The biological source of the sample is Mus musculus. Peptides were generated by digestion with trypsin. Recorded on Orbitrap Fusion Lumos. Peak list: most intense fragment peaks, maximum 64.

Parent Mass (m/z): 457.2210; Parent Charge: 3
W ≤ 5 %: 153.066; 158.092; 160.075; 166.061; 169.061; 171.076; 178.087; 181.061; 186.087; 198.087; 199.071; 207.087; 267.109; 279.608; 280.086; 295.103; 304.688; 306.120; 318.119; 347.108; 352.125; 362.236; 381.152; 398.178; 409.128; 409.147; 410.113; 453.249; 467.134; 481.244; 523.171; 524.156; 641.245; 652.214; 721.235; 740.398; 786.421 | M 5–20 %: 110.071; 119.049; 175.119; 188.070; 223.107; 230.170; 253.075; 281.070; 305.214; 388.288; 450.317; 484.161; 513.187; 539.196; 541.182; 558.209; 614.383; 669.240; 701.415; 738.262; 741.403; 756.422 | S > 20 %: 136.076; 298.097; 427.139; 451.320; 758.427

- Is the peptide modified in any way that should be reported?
  Yes, the following: carbamidomethylation on C1 and a TMTpro tag on K9.

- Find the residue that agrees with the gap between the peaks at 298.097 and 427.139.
  A gap of 129.042 fits glutamate (E), residue mass 129.043.

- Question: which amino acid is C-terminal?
  It is lysine (K).

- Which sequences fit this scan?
  C[Carbamidomethyl]HEGGQSYK[TMTpro]
Posterior probability: 99%
Lower-ranked matches: -

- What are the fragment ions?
  451.320 = y1, 136.076 = immonium Y, 298.097 = b2, 427.139 = b3, 541.182 = b5, 110.071 = immonium H, 305.214 = whole tag, 614.383 = y2, 669.240 = b6, 484.161 = b4, 738.262 = b7-H2O, 513.187 = a5, 701.415 = y3, 267.109 = int. HE, 523.171 = b5-H2O, 409.128 = b3-H2O, 280.086 = b2-H2O, 641.245 = a6, 158.092 = int. GQ-CO, 652.214 = b6-NH3, 186.087 = int. GQ, 381.152 = int. HEGG

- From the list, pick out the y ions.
  y1, y2 and y3.